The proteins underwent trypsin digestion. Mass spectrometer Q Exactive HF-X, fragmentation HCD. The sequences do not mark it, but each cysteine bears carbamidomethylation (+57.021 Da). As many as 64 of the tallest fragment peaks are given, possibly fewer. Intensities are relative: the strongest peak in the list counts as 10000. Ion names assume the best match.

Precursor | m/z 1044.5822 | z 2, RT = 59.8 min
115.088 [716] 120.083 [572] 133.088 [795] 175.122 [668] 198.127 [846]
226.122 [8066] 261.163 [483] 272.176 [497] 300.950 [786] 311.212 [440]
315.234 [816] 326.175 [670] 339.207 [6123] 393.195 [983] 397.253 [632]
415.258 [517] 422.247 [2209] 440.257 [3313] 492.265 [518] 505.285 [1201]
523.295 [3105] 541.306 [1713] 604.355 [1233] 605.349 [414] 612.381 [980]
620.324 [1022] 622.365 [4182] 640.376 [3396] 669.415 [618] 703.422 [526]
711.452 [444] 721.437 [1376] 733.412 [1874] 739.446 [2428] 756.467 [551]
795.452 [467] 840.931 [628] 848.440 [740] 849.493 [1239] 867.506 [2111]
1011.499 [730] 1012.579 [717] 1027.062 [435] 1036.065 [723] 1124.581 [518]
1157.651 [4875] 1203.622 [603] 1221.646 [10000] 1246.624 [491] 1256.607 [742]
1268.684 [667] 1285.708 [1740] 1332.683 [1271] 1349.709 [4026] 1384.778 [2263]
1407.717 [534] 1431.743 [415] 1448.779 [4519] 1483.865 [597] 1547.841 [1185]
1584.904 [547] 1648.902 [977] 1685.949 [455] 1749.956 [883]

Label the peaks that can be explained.
y1 (175.12), y3 (393.20), y4 (492.27), y6 (620.32), y7 (733.41), y8 (848.44), y9 (1011.50), y11 (1221.65), y12 (1349.71), y13 (1448.78), y14 (1547.84), y15 (1648.90), b2 (226.12), b3 (339.21), b4 (440.26), b5 (541.31), b6 (640.38), b7 (739.45), b8 (867.51), y7-CH4SO (669.42), y11-CH4SO (1157.65), y12-CH4SO (1285.71), y12-NH3 (1332.68), y13-CH4SO (1384.78), y13-NH3 (1431.74), y15-CH4SO (1584.90), y16-CH4SO (1685.95), b4-H2O (422.25), b5-H2O (523.30), b6-H2O (622.37), b7-H2O (721.44), b8-H2O (849.49), b17-NH3 (1749.96), a2 (198.13), a3 (311.21), a6 (612.38), a7 (711.45), precursor-CH4SO(2+) (1012.58), precursor-NH3(2+) (1036.07), int LTTV (415.26)

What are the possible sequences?
  PQLTTVVQPLYDIGAVAM(+15.99)R (99%)

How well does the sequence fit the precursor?
By calculation the m/z is 1044.5615, which means an error of +19.8 ppm.

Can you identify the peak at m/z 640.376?
Ion: b6. m/z: 640.376. Corresponds to the first 6 residues (PQLTTV), charge 1+.

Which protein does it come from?
Catabolite control protein A (ccpA, A0A1D2KYW2, Brochothrix thermosphacta), residues 285 to 303.

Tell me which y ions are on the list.
y1, y3, y4, y6, y7, y8, y9, y11, y12, y13, y14 and y15.